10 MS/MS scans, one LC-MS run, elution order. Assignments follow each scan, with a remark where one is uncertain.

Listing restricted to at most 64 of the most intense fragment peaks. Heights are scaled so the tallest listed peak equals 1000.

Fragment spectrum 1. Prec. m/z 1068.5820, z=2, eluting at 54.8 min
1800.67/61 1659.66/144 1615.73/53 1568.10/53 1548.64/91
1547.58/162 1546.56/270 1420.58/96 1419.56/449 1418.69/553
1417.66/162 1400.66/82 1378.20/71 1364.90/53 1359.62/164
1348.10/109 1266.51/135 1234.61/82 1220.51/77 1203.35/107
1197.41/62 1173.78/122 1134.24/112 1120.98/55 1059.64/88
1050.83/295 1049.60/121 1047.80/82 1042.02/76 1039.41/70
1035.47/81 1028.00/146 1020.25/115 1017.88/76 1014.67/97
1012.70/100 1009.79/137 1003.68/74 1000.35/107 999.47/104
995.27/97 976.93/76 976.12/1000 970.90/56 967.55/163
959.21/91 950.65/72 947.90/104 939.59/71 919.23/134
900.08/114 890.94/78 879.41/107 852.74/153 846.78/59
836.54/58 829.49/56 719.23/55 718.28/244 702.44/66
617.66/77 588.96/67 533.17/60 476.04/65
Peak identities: -
Candidates: none found
Precursor neutral mass: 2135.149 Da

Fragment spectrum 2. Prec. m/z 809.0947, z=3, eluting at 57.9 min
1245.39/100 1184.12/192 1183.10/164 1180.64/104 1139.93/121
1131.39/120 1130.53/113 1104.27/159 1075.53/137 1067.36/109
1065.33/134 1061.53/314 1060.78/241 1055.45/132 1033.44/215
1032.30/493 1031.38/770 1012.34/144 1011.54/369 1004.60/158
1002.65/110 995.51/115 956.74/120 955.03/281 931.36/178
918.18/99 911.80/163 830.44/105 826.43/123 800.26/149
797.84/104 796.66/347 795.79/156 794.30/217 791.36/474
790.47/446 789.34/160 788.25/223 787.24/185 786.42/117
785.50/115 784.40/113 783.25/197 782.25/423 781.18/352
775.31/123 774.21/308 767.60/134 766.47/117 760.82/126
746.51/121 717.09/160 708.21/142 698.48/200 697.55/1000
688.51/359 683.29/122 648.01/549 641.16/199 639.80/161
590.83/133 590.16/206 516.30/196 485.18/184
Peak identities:
m/z 648.01: b_13^2
m/z 688.51: b_14-H2O^2
m/z 697.55: b_14^2
m/z 766.47: b_8-NH3
m/z 911.80: b_18^2
m/z 1004.60: b_20^2
m/z 1031.38: y_10
m/z 1032.30: y_10 M+1
m/z 1104.27: b_22^2
m/z 1130.53: y_11
m/z 1139.93: b_23^2
m/z 1245.39: y_12
Candidates:
1. RLVGQGATAVLLDVPDSEGEAQAK via the M+1 peak [45%]
2. RLVGQ[Deamidated]GATAVLLDVPDSEGEAQAK [40%]
The extra dalton could be deamidation or an isotope peak.
Precursor neutral mass: 2424.262 Da (M+1 peak)

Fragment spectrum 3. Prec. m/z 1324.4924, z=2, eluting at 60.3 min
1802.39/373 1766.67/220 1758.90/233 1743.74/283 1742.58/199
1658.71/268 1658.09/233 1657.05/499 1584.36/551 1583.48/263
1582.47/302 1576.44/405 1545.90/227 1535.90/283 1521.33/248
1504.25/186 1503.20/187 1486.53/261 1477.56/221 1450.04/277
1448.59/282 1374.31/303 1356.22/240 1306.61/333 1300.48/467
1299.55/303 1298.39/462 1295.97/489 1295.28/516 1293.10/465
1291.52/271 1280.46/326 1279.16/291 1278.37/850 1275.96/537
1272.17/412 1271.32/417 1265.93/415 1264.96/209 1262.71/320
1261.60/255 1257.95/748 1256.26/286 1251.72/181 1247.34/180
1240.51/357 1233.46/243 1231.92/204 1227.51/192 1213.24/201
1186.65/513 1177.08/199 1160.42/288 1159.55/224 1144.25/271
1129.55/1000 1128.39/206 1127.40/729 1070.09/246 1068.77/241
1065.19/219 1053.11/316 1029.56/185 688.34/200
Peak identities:
m/z 1065.19: b_8
m/z 1127.40: y_9
m/z 1128.39: y_9 M+1
m/z 1144.25: b_9-H2O
m/z 1374.31: b_11
m/z 1486.53: y_12
m/z 1521.33: b_12
m/z 1743.74: y_14
Candidates:
1. DC[Carbamidomethyl]PQEC[Carbamidomethyl]DC[Carbamidomethyl]PPN[Deamidated]FPTAMYC[Carbamidomethyl]DNR [45%]
2. DC[Carbamidomethyl]PQEC[Carbamidomethyl]DC[Carbamidomethyl]PPNFPTAMYC[Carbamidomethyl]DNR via the M+1 peak [10%]
The extra dalton could be deamidation or an isotope peak.
Precursor neutral mass: 2646.970 Da

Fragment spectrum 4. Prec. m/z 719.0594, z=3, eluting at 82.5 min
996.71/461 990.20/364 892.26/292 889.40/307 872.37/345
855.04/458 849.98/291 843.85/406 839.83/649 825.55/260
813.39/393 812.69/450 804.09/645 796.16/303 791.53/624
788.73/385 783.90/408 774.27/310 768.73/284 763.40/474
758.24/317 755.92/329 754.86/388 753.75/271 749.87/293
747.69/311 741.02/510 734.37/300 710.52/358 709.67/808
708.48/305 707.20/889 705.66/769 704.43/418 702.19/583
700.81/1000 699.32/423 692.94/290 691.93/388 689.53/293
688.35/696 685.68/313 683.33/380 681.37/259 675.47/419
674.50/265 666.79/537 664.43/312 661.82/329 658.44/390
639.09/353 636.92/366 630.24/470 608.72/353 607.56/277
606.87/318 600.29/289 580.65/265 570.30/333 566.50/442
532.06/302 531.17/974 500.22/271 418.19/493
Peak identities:
m/z 418.19: y_3
m/z 500.22: b_4
m/z 531.17: y_4
m/z 532.06: y_4 M+1
m/z 630.24: y_5
m/z 681.37: y_17^3
m/z 699.32: b_12^2
m/z 758.24: y_6
m/z 763.40: b_13^2
m/z 813.39: b_7 or b_14^2
m/z 872.37: y_7
Candidates:
1. LKEEISLLEDLNQVIENR [90%]
Matched intensity: 18%
Precursor neutral mass: 2154.156 Da

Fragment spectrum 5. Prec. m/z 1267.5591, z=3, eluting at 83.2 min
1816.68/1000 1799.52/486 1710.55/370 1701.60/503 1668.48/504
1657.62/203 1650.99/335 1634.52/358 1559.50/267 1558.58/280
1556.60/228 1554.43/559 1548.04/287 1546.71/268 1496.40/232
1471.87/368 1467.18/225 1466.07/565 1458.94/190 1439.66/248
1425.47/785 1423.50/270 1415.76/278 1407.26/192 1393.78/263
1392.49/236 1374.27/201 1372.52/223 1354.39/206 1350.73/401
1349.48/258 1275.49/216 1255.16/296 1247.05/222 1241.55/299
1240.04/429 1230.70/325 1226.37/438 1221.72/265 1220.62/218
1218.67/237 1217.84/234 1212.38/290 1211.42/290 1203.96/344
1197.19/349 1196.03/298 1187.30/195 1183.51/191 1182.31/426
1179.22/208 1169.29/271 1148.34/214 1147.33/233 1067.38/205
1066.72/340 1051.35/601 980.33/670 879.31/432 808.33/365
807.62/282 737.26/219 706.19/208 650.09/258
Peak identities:
m/z 706.19: y_6 or b_6-H2O
m/z 807.62: y_7
m/z 1169.29: b_20^2
m/z 1187.30: y_21-H2O^2
m/z 1196.03: y_21^2
m/z 1275.49: b_11-NH3
m/z 1349.48: b_24^2
m/z 1423.50: y_25^2
m/z 1496.40: b_26^2
m/z 1546.71: b_27^2
m/z 1554.43: b_13
m/z 1558.58: y_14
m/z 1559.50: y_14 M+1
Candidates:
1. QTAEYMQTHSDDFLPFLTNPSTGDMYTPEEFGK via the M+3 peak [55%]
2. QTAEYMQTHSDDFLPFLTN[Deamidated]PSTGDMYTPEEFGK via the M+2 peak [5%]
The extra dalton could be deamidation or an isotope peak.
Precursor neutral mass: 3799.655 Da (M+3 peak)

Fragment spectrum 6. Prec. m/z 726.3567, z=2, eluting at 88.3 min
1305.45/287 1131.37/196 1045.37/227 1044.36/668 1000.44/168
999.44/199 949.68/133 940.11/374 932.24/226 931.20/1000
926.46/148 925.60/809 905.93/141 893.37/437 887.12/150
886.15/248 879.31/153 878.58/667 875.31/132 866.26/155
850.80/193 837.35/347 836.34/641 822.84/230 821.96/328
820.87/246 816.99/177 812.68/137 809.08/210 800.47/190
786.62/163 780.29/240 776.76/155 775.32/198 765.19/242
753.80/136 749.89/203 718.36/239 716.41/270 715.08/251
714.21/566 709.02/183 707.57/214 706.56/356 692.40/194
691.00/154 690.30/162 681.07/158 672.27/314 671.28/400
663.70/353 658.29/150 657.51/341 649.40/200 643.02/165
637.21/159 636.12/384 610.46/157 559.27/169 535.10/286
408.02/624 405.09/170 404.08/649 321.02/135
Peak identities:
m/z 321.02: y_3
m/z 408.02: y_4
m/z 780.29: y_7
m/z 875.31: y_8-H2O
m/z 893.37: y_8
m/z 931.20: b_9
m/z 932.24: b_9 M+1
m/z 1044.36: b_10
m/z 1045.37: b_10 M+1
m/z 1131.37: b_11
m/z 1305.45: b_13
Candidates:
1. GAAEMVLQMISACK [98%]
Matched intensity: 23%
Precursor neutral mass: 1450.699 Da

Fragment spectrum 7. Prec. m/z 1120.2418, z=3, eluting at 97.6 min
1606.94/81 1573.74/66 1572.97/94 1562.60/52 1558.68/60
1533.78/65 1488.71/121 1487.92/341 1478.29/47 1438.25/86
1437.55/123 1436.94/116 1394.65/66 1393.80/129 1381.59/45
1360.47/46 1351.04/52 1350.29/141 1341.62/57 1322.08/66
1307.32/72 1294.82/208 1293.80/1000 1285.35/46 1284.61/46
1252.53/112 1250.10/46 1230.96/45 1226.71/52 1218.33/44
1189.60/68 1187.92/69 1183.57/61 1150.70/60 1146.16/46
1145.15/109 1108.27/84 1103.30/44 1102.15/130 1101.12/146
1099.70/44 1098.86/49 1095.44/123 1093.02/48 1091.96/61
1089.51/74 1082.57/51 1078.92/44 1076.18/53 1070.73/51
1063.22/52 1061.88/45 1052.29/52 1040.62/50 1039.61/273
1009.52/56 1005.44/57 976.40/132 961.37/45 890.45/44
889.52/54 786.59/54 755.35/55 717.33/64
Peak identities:
m/z 717.33: y_6
m/z 889.52: y_8
m/z 976.40: y_9
m/z 1089.51: y_10
m/z 1293.80: y_23^2
m/z 1350.29: y_24^2
m/z 1393.80: y_25^2
m/z 1437.55: y_26^2
m/z 1487.92: y_27^2
m/z 1572.97: y_29^2
m/z 1606.94: b_30^2
Candidates:
1. LTGLTSSIPDMILGHLFSQEELSGN[Deamidated]SELIQK [75%]
2. LTGLTSSIPDMILGHLFSQEELSGNSELIQ[Deamidated]K [10%]
The doubt is over which residue is modified.
Precursor neutral mass: 3357.704 Da

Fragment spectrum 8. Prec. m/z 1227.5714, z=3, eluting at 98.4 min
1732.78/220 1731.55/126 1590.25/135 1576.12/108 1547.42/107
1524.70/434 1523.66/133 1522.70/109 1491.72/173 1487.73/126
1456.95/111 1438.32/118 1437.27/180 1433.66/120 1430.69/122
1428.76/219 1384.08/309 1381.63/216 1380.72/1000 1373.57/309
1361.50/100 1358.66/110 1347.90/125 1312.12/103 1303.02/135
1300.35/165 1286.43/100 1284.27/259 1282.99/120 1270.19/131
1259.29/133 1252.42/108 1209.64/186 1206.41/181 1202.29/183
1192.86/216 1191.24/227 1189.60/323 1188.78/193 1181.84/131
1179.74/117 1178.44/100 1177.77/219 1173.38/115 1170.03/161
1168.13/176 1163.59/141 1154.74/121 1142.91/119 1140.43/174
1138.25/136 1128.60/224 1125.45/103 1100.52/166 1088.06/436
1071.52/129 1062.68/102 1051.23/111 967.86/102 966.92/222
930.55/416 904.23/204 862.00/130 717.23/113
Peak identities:
m/z 862.00: y_13^2
m/z 966.92: y_15^2
m/z 1088.06: y_18^2
m/z 1189.60: y_9
m/z 1282.99: y_21^2
m/z 1380.72: y_23^2
m/z 1437.27: y_24^2
m/z 1487.73: y_25^2 or b_13-H2O
Candidates:
1. SM[Oxidation]IDNETLPVEFLGGQPLC[Carbamidomethyl]MNQYYQILSSC[Carbamidomethyl]R via the M+1 peak [60%]
Precursor neutral mass: 3679.692 Da (M+1 peak)

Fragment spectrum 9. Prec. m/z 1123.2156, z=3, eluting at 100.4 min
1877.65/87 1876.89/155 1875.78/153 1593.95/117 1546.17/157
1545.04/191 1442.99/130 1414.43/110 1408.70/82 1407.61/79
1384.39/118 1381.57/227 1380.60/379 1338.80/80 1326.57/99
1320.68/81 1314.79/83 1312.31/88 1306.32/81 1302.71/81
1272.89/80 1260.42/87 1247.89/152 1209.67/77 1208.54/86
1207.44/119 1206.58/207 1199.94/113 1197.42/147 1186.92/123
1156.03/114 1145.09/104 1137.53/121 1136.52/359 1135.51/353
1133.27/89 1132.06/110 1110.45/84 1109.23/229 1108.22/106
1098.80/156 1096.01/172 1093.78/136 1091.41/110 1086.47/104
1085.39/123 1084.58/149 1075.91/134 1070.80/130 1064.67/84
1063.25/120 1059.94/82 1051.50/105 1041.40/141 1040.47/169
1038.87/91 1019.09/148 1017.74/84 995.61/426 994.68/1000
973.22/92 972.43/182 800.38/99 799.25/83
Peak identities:
m/z 800.38: b_12^2
m/z 972.43: y_9
m/z 1132.06: b_19-H2O^2
m/z 1197.42: b_20^2
m/z 1302.71: b_22^2
m/z 1407.61: y_25-H2O^2
m/z 1545.04: b_27^2
Candidates:
1. DFRDYLMSTHFWGPVANWGLPIAAINDMK via the M+2 peak [60%]
Precursor neutral mass: 3366.625 Da (M+2 peak)

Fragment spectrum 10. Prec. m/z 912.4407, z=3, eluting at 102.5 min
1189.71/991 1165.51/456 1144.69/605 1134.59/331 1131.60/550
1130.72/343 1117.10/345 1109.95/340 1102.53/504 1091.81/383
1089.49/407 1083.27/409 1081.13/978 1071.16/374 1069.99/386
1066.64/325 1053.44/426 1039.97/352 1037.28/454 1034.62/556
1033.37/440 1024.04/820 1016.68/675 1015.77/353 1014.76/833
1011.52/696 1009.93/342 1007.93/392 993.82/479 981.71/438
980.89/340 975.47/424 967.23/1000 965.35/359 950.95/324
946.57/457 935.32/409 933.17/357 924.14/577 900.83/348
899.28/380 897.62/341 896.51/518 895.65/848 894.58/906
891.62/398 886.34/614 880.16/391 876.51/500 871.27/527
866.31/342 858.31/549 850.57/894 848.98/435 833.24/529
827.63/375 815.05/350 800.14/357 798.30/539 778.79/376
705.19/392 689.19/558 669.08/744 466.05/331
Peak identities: -
Candidates: not identified
Precursor neutral mass: 2734.300 Da

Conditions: The enzyme used for digestion was trypsin. Fragment ions were generated by CID. The fragment scans are low resolution (about ±0.5 m/z).